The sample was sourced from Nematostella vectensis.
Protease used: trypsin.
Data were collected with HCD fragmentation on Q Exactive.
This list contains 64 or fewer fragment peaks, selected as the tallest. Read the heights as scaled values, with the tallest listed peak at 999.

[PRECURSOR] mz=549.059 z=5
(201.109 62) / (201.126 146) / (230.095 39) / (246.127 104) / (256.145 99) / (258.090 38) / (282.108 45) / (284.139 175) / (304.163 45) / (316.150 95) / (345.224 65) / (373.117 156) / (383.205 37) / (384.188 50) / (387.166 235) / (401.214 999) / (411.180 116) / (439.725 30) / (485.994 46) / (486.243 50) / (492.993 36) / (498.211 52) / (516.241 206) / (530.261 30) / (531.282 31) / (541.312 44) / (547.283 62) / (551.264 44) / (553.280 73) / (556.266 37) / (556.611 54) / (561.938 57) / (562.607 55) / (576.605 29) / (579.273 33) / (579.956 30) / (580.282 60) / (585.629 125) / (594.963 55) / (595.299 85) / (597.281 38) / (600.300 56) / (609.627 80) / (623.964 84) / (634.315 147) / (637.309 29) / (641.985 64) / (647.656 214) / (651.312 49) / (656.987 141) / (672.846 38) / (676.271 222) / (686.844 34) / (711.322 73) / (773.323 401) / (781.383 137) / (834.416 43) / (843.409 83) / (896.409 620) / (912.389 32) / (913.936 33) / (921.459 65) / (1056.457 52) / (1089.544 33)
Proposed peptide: C[Carbamidomethyl]LHSVGGPLHDGKNNVPWPC[Carbamidomethyl]DPER, 99%
Mods: carbamidomethylation on C1 and carbamidomethylation on C20; Theoretical neutral mass: 2740.2598 Da; Cleavages seen: 12 of 23; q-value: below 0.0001; Source protein: phosphoenolpyruvate carboxykinase (GTP) (NEMVEDRAFT_v1g166171, A7S417); Protein's organism: Nematostella vectensis
Peaks accounted for:
y2	304.163
y3	401.214
y3++	201.109
y4	516.241
y5	676.271
y6	773.323
y6++	387.166
y8	1056.457
b3	411.180
b4	498.211
b5	597.281
b7	711.322
b9	921.459
b16++	843.409
b16+++	562.607
b17+++	594.963
b18+++	656.987
y3-H2O	383.205
y3-NH3	384.188
b5-H2O	579.273
b16-H2O++	834.416
a2	246.127
internal PC[Carbamidomethyl]-CO	230.095
internal PW-CO	256.145
internal PC[Carbamidomethyl]	258.090
internal PW	284.139
internal PC[Carbamidomethyl]D	373.117
b17+++ M+1	595.299